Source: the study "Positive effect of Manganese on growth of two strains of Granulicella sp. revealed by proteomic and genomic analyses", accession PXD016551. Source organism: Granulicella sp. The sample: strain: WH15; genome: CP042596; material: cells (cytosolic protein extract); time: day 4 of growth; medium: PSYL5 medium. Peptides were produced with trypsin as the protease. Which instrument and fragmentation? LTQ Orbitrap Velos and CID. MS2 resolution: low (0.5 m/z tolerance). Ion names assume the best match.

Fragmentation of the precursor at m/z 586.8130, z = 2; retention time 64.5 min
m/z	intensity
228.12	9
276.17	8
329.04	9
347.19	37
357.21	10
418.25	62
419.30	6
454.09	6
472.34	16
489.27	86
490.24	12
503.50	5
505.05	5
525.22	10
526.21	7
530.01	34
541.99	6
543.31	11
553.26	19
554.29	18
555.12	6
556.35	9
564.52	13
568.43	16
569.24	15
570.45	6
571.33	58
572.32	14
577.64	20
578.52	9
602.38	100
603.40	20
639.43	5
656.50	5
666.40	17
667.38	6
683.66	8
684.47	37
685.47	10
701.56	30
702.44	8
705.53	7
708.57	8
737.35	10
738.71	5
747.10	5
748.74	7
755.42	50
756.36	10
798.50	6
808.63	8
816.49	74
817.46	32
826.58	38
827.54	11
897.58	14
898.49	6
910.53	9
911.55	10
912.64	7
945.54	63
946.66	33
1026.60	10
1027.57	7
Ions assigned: b3 = 228.12; y2 = 276.17; y3 = 347.19; b4 = 357.21; y4 = 418.25; y4+i = 419.30; b5-H2O = 454.09; b5 = 472.34; y5 = 489.27; y5+i = 490.24; y10²⁺ = 530.01; a6 = 543.31; b6-H2O = 553.26; b6 = 571.33; b6+i = 572.32; y6 = 602.38; y6+i = 603.40; a7 = 656.50; b7-H2O = 666.40; b7-H2O+i = 667.38; b7 = 684.47; b7+i = 685.47; y7 = 701.56; y7+i = 702.44; b8-H2O = 737.35; b8 = 755.42; b8+i = 756.36; b9-H2O = 808.63; y8 = 816.49; y8+i = 817.46; b9 = 826.58; b9+i = 827.54; b10 = 897.58; b10+i = 898.49; y9 = 945.54; y9+i = 946.66; b11 = 1026.60; b11+i = 1027.57
Candidates, best first:
  GGIEDVIAAAEK, probability 0.50
  GGIEDVLAAAEK, probability 0.50
These differ only by I and L, which have the same mass.
Neutral mass: 1171.611 Da